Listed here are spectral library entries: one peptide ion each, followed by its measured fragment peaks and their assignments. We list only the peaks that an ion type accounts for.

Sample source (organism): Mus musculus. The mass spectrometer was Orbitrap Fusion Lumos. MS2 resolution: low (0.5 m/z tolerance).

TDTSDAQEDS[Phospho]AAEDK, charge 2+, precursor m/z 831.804
'129.1' '279' y1-H2O; '147.1' '181' y1; '189.0' '398' a2; '217.1' '1000' b2; '245.0' '142' y2-NH3; '262.2' '305' y2; '300.1' '208' b3-H2O; '318.2' '182' b3
'373.2' '231' y3-H2O; '391.2' '292' y3; '462.2' '318' y4; '502.3' '151' b5-H2O; '523.4' '165' y10-H3PO4++; '533.3' '212' y5; '602.3' '356' y6-H3PO4; '700.4' '145' y6
'717.4' '649' y7-H3PO4; '846.3' '396' y8-H3PO4; '974.5' '148' y9-H3PO4; '1045.5' '399' y10-H3PO4; '1046.5' '151' y10-H3PO4 isotope; '1143.4' '161' y10; '1160.6' '192' y11-H3PO4
Certainty: 99%